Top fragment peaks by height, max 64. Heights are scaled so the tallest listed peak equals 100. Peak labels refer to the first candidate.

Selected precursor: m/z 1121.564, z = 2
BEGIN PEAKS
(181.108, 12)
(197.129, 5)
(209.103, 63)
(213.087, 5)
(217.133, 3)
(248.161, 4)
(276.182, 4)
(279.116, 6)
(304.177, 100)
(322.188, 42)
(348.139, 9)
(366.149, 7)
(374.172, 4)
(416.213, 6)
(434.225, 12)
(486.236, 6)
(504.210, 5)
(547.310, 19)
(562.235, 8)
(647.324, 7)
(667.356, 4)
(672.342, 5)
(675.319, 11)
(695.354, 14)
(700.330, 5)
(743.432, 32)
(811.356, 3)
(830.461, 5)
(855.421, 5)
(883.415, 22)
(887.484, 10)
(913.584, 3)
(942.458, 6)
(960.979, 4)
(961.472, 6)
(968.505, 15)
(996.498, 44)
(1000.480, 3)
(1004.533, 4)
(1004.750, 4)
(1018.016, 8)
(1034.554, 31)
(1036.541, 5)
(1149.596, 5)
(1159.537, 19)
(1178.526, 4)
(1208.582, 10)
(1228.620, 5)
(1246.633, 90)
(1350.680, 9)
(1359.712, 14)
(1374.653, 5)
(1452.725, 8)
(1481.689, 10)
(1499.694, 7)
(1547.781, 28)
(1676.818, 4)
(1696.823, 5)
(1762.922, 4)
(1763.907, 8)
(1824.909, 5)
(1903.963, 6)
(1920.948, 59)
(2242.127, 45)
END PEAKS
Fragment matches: y2 248.161 | y4 434.225 | y5 547.310 | y7 743.432 | y8 830.461 | y9 887.484 | y10 1034.554 | y12 1246.633 | y13 1359.712 | y15 1547.781 | y16 1676.818 | y18 1920.948 | y18++ 960.979 | b2 209.103 | b3 322.188 | b6 695.354 | b8 883.415 | b9 996.498 | b11 1208.582 | b14 1499.694 | y4-H2O 416.213 | y12-H2O 1228.620 | b3-H2O 304.177 | b14-H2O 1481.689 | a2 181.108 | a6 667.356 | a8 855.421 | a9 968.505 | precursor 2242.127 | int(PV) 197.129 | int(PD) 213.087 | int(PFE) 374.172 | int(PDFGS) 504.210 | int(PFEGM) 562.235 | int(PFEGML) 675.319 | y18++ isotope 961.472
Matches:
* HALPFEGMLPDFGSPVIEGTK: 0.99
Modifications: none
Molecular formula: C103H156N24O30S
Calculated monoisotopic mass: 2241.1140 Da
Explained intensity: 82%
Neutral mass: 2241.113 Da

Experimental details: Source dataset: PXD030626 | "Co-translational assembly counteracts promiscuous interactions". Source species: Saccharomyces cerevisiae. The study asks whether structural motifs in yeast nucleoporins drive co-translational assembly of nuclear pore subcomplexes. Quantitative mass spectrometry of StrepII-tagged Nsp1 pull-downs compared complex composition between Nup57 wild-type and Nup57 mutant strains (alpha-beta domain deletion and CCS1 chimeras with Nup82). Sample details: material: affinity pull-down eluate. Protease: trypsin. Recorded on Orbitrap Fusion Lumos. Fragment peaks have been charge-reduced to 1+ wherever their charge could be determined.